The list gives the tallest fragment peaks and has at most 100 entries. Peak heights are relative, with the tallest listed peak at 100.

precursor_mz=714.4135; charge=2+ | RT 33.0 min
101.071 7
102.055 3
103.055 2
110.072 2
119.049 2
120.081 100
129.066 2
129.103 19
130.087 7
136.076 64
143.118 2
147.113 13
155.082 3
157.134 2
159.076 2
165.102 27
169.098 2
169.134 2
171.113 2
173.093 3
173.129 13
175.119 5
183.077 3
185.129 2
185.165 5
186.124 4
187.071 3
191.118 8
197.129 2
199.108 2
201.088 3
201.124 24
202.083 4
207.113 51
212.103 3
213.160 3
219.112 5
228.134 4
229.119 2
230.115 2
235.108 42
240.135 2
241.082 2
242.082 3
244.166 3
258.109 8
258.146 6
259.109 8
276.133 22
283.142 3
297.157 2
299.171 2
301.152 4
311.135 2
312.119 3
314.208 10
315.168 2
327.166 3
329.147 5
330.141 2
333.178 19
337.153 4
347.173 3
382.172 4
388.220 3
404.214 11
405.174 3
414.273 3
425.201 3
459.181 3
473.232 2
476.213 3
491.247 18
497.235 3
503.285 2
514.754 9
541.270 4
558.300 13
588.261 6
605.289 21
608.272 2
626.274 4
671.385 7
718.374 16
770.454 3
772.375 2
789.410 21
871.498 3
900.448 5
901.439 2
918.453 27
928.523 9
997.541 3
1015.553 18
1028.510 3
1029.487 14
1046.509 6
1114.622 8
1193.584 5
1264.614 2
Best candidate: SIIVSGTVLPSAQR
Assignment confidence: 90%
Alternatives: none
PTMs: none
Chemical formula: C62H110N18O20
Theoretical neutral mass: 1426.8144 Da
Intensity explained: 15%
Cleavages seen: 9 of 13
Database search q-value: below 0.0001
Measured neutral mass: 1426.812 Da
Residues the ladder does not order: S1-I2, P10-Q13
Annotation: Q immonium = 101.071 | a2 = 173.129 | y1 = 175.119 | b2 = 201.124 | b3 = 314.208 | y5-NH3 = 541.270 | y5 = 558.300 | y6 = 671.385 | y7 = 770.454 | y8 = 871.498 | y9 = 928.523 | y10-H2O = 997.541 | y10 = 1015.553 | y11 = 1114.622
Likely co-fragmented peptide: YAFQEALNSAGEK/2 at m/z 714.34, with y1 = 147.113 | b2 = 235.108 | y3 = 333.178 | y4 = 404.214 | y5 = 491.247 | y6 = 605.289 | y7 = 718.374 | y8 = 789.410 | y9 = 918.453 | y10 = 1046.509 | y11 = 1193.584 | y12 = 1264.614

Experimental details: The sample derives from Felis catus. Conditions of this sample: material: brain tissue; health: healthy. Proteolysis was carried out with trypsin. Spectra were recorded on Q Exactive HF using HCD fragmentation.